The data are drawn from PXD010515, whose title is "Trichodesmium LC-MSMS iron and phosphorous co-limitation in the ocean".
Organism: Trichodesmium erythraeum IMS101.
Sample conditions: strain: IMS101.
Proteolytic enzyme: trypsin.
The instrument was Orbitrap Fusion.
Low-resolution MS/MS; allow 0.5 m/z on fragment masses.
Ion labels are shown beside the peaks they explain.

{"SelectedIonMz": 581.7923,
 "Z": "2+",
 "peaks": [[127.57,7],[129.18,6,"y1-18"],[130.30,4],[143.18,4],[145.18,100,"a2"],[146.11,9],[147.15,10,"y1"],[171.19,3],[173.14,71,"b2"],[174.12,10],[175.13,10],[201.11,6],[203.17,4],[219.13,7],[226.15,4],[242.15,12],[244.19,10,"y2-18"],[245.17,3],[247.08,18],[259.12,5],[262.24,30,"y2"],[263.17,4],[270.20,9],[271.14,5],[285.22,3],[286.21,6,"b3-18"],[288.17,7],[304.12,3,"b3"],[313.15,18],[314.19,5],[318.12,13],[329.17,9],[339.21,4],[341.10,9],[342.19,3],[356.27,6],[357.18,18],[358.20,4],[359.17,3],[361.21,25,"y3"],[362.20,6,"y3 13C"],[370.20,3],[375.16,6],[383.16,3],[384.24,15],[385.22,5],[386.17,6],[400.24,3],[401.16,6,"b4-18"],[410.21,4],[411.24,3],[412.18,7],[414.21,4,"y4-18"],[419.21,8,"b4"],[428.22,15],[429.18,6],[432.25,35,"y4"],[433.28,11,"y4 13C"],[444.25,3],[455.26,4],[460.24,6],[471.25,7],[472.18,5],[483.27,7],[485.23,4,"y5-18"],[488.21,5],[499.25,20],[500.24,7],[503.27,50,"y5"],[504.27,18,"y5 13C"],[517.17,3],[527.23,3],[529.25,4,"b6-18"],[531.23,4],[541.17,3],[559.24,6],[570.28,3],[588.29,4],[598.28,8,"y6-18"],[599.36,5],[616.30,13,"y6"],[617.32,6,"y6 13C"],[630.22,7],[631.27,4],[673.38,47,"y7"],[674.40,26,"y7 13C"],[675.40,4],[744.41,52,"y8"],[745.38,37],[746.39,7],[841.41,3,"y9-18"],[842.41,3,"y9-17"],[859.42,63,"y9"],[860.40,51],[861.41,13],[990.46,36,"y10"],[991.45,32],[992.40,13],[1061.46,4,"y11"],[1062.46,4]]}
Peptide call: TAMDAGIAAVDK, probability 99%
Mods: none
Molecular formula: C48H83N13O18S
Error: +0.1 ppm
Bonds covered: 11 of 11
From protein: Carboxysome shell protein CcmK (ccmK, Q10WQ2)
Position in protein: 56-67
Stretches of unproven order: none